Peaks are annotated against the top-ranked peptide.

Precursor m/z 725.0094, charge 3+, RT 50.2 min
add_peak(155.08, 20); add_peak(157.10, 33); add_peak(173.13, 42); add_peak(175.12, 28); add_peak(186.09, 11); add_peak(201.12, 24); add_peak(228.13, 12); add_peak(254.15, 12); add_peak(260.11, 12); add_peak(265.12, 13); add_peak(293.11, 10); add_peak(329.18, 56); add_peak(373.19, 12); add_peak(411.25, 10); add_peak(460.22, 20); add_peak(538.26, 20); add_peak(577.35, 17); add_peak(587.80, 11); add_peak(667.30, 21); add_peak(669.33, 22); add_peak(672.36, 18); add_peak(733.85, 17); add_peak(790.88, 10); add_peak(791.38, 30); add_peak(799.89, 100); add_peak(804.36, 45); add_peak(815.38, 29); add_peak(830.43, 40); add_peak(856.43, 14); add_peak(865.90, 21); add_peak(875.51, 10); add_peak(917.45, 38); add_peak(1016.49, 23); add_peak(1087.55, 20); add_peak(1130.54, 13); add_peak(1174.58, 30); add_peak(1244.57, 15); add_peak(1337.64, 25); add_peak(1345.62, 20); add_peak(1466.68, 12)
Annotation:
b(2): 157.10
y(1): 175.12
internal AN: 186.09
b(3): 228.13
internal TY: 265.12
internal YE: 293.11
y(4): 538.26
y(10)^2+: 587.80
y(5): 667.30
y(11)^2+: 669.33
y(12)^2+: 733.85
y(6): 804.36
y(13)^2+: 815.38
y(14)^2+: 865.90
y(7): 917.45
y(9): 1087.55
y(10): 1174.58
y(11): 1337.64
y(12): 1466.68
Candidates, best first:
1. GVANTTYEYSGIIHEAYER | favoured, 70%
2. GVANTTYEYSGLIHEAYER | outside chance, 30%
Measured neutral mass: 2172.006 Da

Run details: The sample was prepared from Maribacter sp. MAR_2009_72. Experimental condition: strain: MAR_2009_72 (DSM 29384); material: cells; medium: HaHa_100V with 0.3 g/L casamino acids; treatment: galactose; dose: 2 g/L; time: harvest at OD600 0.25. The enzyme used for digestion was trypsin. Precursors were fragmented using HCD; instrument: Q Exactive HF.